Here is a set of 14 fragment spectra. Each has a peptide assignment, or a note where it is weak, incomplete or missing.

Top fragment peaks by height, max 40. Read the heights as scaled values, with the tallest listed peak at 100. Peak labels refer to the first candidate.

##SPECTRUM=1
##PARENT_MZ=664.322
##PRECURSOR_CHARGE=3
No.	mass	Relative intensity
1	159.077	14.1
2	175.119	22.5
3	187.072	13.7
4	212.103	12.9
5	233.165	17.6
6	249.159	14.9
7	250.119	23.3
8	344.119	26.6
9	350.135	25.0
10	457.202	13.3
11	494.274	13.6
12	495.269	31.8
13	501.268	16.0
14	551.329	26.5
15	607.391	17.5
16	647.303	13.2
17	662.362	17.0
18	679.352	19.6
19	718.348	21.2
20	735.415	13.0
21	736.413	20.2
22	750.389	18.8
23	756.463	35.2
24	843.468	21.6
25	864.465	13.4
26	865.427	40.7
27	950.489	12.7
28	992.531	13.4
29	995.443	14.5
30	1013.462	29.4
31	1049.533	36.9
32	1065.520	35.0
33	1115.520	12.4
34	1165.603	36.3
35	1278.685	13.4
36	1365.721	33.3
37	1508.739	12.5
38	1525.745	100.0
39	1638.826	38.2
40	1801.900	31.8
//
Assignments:
y1 175.119
y5 647.303
y6 718.348
y7 865.427
b10-H2O 995.443
b10 1013.462
Rank 1: DSGDHTTVSLIFANQTER, 90%
Elemental formula: C83H131N25O32
Monoisotopic mass: 1989.9392 Da
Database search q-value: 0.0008
Source protein: NADH-cytochrome b5 reductase (NEMVEDRAFT_v1g167869, A7S8X8)
Measured neutral mass: 1989.944 Da

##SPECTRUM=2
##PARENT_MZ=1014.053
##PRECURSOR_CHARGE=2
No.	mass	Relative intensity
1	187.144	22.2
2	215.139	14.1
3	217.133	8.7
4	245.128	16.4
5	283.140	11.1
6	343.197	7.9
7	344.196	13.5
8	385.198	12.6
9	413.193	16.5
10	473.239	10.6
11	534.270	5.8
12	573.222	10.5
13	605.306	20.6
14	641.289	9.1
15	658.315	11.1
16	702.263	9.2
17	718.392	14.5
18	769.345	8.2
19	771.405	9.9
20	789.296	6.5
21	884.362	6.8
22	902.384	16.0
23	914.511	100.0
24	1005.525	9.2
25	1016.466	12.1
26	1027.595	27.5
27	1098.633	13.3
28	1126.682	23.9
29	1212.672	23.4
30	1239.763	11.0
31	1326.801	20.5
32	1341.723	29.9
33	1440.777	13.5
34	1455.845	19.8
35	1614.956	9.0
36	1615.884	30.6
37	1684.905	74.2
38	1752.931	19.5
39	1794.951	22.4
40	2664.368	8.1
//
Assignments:
a2 187.144
b2 215.139
internal PF-CO 217.133
internal PF 245.128
b3 343.197
internal PFV 344.196
internal PFVE 473.239
y4 534.270
y5 605.306
internal PFVENA 658.315
y6 718.392
y8 914.511
y9 1027.595
y10 1098.633
y11 1212.672
y12 1341.723
y13 1440.777
y15 1684.905
y16-H2O 1794.951
Rank 1: TLQPFVENALPVIAQQMK, 99%
Elemental formula: C92H151N23O26S
Monoisotopic mass: 2026.0921 Da
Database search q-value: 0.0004
Source protein: Importin N-terminal domain-containing protein (NEMVEDRAFT_v1g182805, A7RWP4)
Measured neutral mass: 2026.091 Da

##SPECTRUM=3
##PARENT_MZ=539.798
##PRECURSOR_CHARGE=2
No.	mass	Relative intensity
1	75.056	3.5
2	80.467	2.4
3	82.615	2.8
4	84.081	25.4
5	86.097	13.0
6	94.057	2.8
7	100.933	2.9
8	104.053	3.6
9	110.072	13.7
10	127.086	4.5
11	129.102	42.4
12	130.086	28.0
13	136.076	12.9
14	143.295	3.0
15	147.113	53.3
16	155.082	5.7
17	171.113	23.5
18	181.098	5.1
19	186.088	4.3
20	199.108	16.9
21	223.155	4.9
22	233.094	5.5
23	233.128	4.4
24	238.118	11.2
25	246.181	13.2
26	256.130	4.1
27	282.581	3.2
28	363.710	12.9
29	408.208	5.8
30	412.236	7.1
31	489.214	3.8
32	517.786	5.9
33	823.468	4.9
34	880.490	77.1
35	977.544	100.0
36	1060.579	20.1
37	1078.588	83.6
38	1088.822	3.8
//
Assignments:
immonium K-NH3 84.081
immonium L/I 86.097
immonium H 110.072
internal PG-CO 127.086
y1-H2O 129.102
y1-NH3 130.086
y1 147.113
internal PG 155.082
a2 171.113
b2-H2O 181.098
b2 199.108
b3-H2O 238.118
y2 246.181
b3 256.130
y6^2+ 363.710
b8-H2O^2+ 408.208
y7^2+ 412.236
y7 823.468
y8 880.490
y9 977.544
p 1078.588
Rank 1: TPGPHELTVK, 99%
Elemental formula: C48H79N13O15
Monoisotopic mass: 1077.5819 Da
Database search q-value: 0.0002
Source protein: Calponin-homology (CH) domain-containing protein (NEMVEDRAFT_v1g239614, A7RNL3)
Measured neutral mass: 1077.581 Da

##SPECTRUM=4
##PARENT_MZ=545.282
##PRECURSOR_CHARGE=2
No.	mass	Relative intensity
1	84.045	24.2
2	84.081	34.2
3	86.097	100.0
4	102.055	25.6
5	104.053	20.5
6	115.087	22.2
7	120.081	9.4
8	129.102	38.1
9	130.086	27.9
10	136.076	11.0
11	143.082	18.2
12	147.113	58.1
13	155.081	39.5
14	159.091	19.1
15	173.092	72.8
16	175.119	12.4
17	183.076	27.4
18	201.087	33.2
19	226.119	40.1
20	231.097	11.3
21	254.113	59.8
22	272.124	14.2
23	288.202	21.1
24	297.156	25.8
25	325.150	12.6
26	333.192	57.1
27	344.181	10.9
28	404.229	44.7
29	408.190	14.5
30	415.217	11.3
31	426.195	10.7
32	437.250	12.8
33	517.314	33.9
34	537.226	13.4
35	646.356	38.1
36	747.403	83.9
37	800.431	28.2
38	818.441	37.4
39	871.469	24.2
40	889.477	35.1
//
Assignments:
immonium E-H2O 84.045
immonium K-NH3 84.081
immonium L/I 86.097
a1 102.055
internal AA-CO 115.087
y1-H2O 129.102
y1-NH3 130.086
internal AA 143.082
y1 147.113
immonium W 159.091
a2 173.092
b2-H2O 183.076
b2 201.087
internal TE 231.097
b3-H2O 254.113
b3 272.124
b4-H2O 325.150
y2 333.192
internal TEI 344.181
y3 404.229
internal ATEI 415.217
b5-H2O 426.195
y4 517.314
y5 646.356
y6 747.403
y7-H2O 800.431
y7 818.441
y8-H2O 871.469
y8 889.477
Rank 1: EAAATEIAWK, 99%
Elemental formula: C49H76N12O16
Monoisotopic mass: 1088.5502 Da
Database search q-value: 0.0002
Source protein: Gelsolin-like domain-containing protein (NEMVEDRAFT_v1g158484, A7RGV0)
Measured neutral mass: 1088.549 Da

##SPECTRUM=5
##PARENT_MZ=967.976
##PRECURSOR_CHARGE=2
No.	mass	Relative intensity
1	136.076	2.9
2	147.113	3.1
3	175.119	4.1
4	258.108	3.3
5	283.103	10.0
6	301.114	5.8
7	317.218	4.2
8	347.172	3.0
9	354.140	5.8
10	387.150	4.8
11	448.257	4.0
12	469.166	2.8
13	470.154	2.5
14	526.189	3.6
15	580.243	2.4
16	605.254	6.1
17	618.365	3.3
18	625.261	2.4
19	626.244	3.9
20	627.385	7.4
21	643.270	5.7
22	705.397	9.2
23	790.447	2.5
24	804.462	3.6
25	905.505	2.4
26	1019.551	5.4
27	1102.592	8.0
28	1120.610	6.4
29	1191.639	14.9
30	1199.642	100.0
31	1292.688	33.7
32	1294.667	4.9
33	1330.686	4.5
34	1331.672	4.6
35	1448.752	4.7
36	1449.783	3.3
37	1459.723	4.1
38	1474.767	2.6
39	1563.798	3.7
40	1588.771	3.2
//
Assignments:
y1 147.113
b3-H2O 283.103
b3 301.114
y3 317.218
b4-H2O 354.140
y4 448.257
b5-H2O 469.166
b5-NH3 470.154
b6-H2O 526.189
y6 618.365
b7-H2O 625.261
b7-NH3 626.244
b7 643.270
y7 705.397
y8 804.462
y9 905.505
y10 1019.551
y11-H2O 1102.592
y11 1120.610
y12 1191.639
y13 1292.688
y15 1448.752
y16 1563.798
Rank 1: EGNADGVTATNTVSGLMGLK, 99%
Elemental formula: C79H135N23O31S
Monoisotopic mass: 1933.9415 Da
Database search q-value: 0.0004
Source protein: Dihydropyrimidine dehydrogenase [NADP(+)] (NEMVEDRAFT_v1g190441, A7SJG5)
Measured neutral mass: 1933.937 Da

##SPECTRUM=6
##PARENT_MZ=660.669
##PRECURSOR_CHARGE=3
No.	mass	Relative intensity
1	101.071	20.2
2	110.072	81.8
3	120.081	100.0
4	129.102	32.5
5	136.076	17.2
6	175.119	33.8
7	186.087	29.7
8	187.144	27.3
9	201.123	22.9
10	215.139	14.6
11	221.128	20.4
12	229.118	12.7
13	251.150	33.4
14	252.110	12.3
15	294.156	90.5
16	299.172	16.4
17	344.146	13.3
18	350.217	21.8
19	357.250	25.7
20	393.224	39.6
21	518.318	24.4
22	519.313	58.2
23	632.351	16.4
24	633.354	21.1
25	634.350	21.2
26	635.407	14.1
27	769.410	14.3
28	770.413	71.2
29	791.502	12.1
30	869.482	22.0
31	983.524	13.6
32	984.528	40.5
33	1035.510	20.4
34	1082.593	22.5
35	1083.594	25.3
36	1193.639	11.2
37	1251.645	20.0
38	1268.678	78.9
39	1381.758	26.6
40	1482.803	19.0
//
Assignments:
immonium F 120.081
immonium Y 136.076
y1 175.119
a2 201.123
b2 229.118
b3 344.146
y8 1035.510
Rank 1: VEDDLIIFPDDIEYKR, 90%
Elemental formula: C90H138N20O30
Monoisotopic mass: 1978.9888 Da
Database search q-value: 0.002
Source protein: Pru domain-containing protein (NEMVEDRAFT_v1g108425, A7S841)
Measured neutral mass: 1978.985 Da

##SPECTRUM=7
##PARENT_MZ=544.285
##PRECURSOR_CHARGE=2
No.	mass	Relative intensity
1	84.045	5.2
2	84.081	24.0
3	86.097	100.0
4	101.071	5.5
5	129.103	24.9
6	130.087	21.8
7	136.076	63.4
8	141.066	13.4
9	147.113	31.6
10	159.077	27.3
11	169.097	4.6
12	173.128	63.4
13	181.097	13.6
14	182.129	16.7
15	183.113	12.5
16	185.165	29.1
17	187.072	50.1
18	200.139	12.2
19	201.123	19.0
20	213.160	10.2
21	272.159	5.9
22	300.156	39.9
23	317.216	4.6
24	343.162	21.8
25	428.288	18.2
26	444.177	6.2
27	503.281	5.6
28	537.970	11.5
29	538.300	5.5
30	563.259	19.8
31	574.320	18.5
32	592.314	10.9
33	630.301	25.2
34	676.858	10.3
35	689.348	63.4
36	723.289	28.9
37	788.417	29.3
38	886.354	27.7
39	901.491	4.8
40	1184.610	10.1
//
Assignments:
immonium E-H2O 84.045
immonium K-NH3 84.081
immonium L/I 86.097
y1-H2O 129.103
y1-NH3 130.087
y1 147.113
a2 159.077
internal LV-CO 185.165
b2 187.072
internal LV 213.160
a3 272.159
b3 300.156
y3 317.216
internal VDAG 343.162
y5 503.281
y6 574.320
y7 689.348
y8 788.417
y9 901.491
Rank 1: GELVDAGEAVK, 99%
Elemental formula: C46H78N12O18
Monoisotopic mass: 1086.5557 Da
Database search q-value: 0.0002
Source protein: Thioredoxin domain-containing protein (NEMVEDRAFT_v1g246117, A7SM08)
Measured neutral mass: 1086.555 Da

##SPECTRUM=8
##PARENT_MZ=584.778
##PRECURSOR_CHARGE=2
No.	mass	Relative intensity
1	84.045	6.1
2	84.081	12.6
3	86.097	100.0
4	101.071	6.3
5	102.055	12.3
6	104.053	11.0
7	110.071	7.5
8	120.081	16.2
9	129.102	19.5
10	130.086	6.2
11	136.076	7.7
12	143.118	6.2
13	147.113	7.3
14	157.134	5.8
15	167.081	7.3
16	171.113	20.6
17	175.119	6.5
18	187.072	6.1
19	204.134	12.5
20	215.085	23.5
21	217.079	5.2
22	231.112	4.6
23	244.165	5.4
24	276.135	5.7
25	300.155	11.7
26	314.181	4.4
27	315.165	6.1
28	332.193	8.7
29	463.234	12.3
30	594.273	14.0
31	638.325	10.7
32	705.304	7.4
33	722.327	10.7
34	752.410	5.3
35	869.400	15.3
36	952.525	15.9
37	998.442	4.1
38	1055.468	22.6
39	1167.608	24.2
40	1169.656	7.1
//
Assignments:
immonium E-H2O 84.045
immonium K-NH3 84.081
immonium L/I 86.097
immonium Q 101.071
immonium E 102.055
immonium M 104.053
immonium F 120.081
y1-H2O 129.102
y1-NH3 130.086
a2 143.118
y1 147.113
b2 171.113
internal GE 187.072
y2 204.134
internal FQ 276.135
b3 300.155
y3-H2O 314.181
y3-NH3 315.165
y3 332.193
y4 463.234
y5 594.273
y6-NH3 705.304
y6 722.327
y7 869.400
y8 998.442
y9 1055.468
Rank 1: IGEFQMMQGK, 99%
Elemental formula: C50H81N13O15S2
Monoisotopic mass: 1167.5417 Da
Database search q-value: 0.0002
Source protein: Isovaleryl-CoA dehydrogenase, mitochondrial (NEMVEDRAFT_v1g194219, A7SWC2)
Measured neutral mass: 1167.541 Da

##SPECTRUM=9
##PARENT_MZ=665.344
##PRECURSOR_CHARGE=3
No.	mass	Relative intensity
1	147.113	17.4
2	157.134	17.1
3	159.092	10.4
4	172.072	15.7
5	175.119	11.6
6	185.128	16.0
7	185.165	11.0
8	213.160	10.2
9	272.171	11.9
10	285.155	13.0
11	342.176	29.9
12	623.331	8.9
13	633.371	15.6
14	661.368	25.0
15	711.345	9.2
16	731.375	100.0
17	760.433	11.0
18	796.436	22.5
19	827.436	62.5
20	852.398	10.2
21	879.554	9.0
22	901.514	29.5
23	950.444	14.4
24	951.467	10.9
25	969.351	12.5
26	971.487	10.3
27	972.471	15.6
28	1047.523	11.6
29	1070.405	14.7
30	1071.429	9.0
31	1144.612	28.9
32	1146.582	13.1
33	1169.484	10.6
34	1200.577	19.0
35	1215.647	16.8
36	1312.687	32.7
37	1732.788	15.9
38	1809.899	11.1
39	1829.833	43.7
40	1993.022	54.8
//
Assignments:
y1 147.113
a2 157.134
b2 185.128
y7 731.375
b9 950.444
y17 1809.899
Rank 1: LANTNHPAMITVPDMVAAK, 60%
Measured neutral mass: 1993.010 Da

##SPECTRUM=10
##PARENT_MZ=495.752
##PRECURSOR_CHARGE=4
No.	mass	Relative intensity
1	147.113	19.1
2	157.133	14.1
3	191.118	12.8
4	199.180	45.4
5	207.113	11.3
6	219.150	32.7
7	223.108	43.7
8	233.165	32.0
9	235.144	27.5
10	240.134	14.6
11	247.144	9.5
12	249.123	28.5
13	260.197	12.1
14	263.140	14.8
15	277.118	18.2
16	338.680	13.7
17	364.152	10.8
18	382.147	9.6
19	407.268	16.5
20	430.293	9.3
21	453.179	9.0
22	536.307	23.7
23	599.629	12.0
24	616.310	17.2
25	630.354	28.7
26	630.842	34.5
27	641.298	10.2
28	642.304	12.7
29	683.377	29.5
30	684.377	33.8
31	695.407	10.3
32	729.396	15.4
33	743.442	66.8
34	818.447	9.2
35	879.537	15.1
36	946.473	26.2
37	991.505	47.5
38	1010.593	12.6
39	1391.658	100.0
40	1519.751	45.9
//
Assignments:
a2 157.133
y5^2+ 338.680
y3 430.293
y8 991.505
y12 1391.658
y13 1519.751
Rank 1: LAFEKDGLDISDMDRVR, 90%
Elemental formula: C84H138N24O29S
Monoisotopic mass: 1978.9782 Da
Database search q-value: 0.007
Source protein: Septin-type G domain-containing protein (NEMVEDRAFT_v1g240575, A7RTI7)
Measured neutral mass: 1978.979 Da

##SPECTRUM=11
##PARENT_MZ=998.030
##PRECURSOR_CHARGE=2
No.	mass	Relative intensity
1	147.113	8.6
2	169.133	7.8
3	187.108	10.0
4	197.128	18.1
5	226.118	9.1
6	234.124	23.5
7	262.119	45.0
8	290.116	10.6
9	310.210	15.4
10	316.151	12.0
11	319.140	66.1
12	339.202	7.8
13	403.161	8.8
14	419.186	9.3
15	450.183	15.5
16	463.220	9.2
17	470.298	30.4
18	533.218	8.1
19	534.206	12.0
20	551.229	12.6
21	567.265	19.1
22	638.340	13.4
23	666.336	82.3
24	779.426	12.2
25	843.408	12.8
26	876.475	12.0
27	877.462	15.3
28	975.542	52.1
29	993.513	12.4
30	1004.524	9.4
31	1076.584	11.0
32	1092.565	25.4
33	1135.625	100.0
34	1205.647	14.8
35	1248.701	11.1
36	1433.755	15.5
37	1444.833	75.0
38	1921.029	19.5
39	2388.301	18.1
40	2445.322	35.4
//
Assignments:
y1 147.113
b2 187.108
b3 316.151
b4 463.220
y7 877.462
b9 1004.524
y9 1092.565
y10 1205.647
y12 1433.755
Rank 1: SVEFVDLITNDQVFQIK, 90%
Elemental formula: C91H143N21O29
Monoisotopic mass: 1994.0361 Da
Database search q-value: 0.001
Source protein: MICOS complex subunit (NEMVEDRAFT_v1g210155, A7SCI9)
Measured neutral mass: 1994.045 Da

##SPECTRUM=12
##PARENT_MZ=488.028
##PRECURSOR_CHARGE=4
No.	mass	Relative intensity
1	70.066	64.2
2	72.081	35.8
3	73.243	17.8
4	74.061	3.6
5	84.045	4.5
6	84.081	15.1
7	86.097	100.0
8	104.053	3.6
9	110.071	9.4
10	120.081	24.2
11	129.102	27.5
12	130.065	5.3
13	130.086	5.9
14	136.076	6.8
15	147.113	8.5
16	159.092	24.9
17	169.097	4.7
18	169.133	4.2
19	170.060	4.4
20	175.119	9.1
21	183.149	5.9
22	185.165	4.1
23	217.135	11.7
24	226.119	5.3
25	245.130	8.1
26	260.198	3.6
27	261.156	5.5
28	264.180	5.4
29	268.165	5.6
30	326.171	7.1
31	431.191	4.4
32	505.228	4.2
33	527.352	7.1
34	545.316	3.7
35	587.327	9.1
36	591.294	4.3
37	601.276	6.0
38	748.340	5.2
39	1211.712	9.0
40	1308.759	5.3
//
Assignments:
immonium P 70.066
y1^2+ 74.061
immonium K-NH3 84.081
immonium L/I 86.097
immonium F 120.081
y1-H2O 129.102
y1-NH3 130.086
y1 147.113
immonium W 159.092
internal AP 169.097
internal PF-CO 217.135
internal PF 245.130
b3 326.171
y10 1211.712
y11 1308.759
Rank 1: DPLPFAPPLDKPSWLKK, 90%
Elemental formula: C95H145N21O23
Monoisotopic mass: 1948.0822 Da
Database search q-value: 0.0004
Measured neutral mass: 1948.083 Da

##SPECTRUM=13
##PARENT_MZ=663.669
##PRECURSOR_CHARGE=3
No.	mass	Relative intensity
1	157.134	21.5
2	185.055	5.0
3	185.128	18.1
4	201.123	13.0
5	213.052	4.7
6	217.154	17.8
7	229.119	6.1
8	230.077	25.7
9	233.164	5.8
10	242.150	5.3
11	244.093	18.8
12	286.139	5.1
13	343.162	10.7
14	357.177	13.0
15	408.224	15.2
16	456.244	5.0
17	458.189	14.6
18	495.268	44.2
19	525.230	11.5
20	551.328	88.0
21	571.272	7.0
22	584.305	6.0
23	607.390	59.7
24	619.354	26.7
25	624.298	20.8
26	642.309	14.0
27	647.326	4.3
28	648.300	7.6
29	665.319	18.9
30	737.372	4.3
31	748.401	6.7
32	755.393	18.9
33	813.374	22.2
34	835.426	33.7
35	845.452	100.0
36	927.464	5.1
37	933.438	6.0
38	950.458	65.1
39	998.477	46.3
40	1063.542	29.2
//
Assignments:
b2-NH3 213.052
b2 230.077
internal IDG 286.139
b3 343.162
internal DLQ 357.177
y3 408.224
internal NLDL 456.244
b4 458.189
b5 571.272
y5-NH3 648.300
y5 665.319
b7 813.374
y7 835.426
y8-NH3 933.438
y8 950.458
y9 1063.542
Rank 1: DNLDLQNIIDGIQENFK, 99%
Elemental formula: C86H137N23O31
Monoisotopic mass: 1987.9851 Da
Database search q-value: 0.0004
Source protein: Tetraspanin (NEMVEDRAFT_v1g106390, A7S6C1)
Measured neutral mass: 1987.985 Da

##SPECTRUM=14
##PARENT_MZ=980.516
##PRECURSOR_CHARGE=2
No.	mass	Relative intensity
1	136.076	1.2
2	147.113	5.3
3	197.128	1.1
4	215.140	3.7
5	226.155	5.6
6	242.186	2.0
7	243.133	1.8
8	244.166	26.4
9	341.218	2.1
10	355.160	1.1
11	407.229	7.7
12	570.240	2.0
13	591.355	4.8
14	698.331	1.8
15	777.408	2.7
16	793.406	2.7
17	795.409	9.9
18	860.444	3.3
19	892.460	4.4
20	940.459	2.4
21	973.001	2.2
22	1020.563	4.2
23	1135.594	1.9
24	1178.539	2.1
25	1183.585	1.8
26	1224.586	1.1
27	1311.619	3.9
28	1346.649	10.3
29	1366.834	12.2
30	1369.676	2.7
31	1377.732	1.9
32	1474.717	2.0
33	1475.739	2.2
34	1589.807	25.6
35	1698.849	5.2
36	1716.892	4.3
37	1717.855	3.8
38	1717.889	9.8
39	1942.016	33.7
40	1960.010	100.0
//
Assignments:
immonium Y 136.076
y1 147.113
a2 215.140
y2-H2O 226.155
internal LK 242.186
b2 243.133
y2 244.166
y3 407.229
internal PDELD 570.240
y5 591.355
internal PDELDK 698.331
b14^2+ 777.408
y7 793.406
y14^2+ 795.409
y8 892.460
b8 940.459
y9 1020.563
y10 1135.594
b12 1369.676
y12 1377.732
y13-H2O 1474.717
y13-NH3 1475.739
y14 1589.807
b15-H2O 1698.849
b15 1716.892
y15 1717.889
Rank 1: ELKPDELDKVSDALYPK, 99%
Elemental formula: C88H142N20O30
Monoisotopic mass: 1959.0201 Da
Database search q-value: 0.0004
Source protein: cAMP-dependent protein kinase regulatory subunit (NEMVEDRAFT_v1g234931, A7S513)
Measured neutral mass: 1959.017 Da

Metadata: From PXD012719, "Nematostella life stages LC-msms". The sample under study is from Nematostella vectensis. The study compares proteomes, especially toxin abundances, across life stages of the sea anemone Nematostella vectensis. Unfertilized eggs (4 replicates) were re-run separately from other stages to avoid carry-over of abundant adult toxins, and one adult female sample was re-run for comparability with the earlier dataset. Protease for the digest: trypsin. Measured on Q Exactive. Fragment peaks have been charge-reduced to 1+ wherever their charge could be determined.